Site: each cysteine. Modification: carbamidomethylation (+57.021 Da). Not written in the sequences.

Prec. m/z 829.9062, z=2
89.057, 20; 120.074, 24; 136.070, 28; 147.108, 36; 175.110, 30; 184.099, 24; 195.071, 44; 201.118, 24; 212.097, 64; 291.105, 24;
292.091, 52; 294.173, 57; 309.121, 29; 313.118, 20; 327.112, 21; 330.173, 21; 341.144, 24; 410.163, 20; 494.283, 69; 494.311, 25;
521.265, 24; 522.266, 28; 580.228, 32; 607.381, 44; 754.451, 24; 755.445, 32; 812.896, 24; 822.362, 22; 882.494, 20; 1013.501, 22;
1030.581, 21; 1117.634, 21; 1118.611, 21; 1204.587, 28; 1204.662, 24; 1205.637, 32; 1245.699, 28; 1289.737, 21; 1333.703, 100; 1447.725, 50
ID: NPNESSEFFISLFK
Match probability: 90%
Modifications: none | Mass error: -0.6 ppm | Share of listed intensity explained: 13% | Cleavages seen: 4 of 13 | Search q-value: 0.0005 | Species: Helicobacter pylori | Observed mass: 1657.798 Da | Order taken from the database: N1-P2, N3-S6, E7-F8, I10-K14
Interpreted peaks: 309.121 b3-NH3 | 607.381 y5 | 754.451 y6 | 1030.581 y8 | 1447.725 y12

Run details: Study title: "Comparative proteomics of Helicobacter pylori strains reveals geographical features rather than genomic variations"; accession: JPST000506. Sample conditions: organism: Helicobacter pylori. Cleaved with trypsin.